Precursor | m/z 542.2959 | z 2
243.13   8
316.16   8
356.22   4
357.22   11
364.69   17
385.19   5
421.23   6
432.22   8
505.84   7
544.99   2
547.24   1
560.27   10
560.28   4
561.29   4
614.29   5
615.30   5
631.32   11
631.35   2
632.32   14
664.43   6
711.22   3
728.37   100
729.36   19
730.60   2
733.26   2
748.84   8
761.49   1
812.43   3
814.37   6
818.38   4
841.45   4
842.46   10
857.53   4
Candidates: {"ELIPAQQER": 0.99}
Calculated monoisotopic mass: 1082.5720 Da | Share of listed intensity explained: 57% | Protein match: Citrate synthase (CHLRE_12g514750v5, A8JHC9) | Protein positions: 43-51 | Organism: Chlamydomonas reinhardtii
Annotation: b2 at 243.13, y5++ at 316.16, b3 at 356.22, y6++ at 364.69, y7++ at 421.23, y3 at 432.22, y4 at 560.28, y5-NH3 at 614.29, y5 at 631.32, y6 at 728.37, y7 at 841.45

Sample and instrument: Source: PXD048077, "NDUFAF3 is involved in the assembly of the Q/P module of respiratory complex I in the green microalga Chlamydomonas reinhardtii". Material from Chlamydomonas reinhardtii was analysed. The study asks how mitochondrial complex I, including the ferredoxin bridge and carbonic anhydrase domain, is assembled in Chlamydomonas reinhardtii, focusing on the assembly factor NDUFAF3. Mitochondria from a strain with C-terminally 3xFLAG-tagged NDUFAF3 were used for anti-FLAG immunoprecipitations, compared with wild-type mitochondria. Protein G immunoprecipitations with or without TYKY antibodies were also run, and interacting proteins were identified by mass spectrometry. Conditions of this sample: material: purified mitochondria; extract: immunoprecipitation eluate. The protease here was trypsin. The data come from Q Exactive.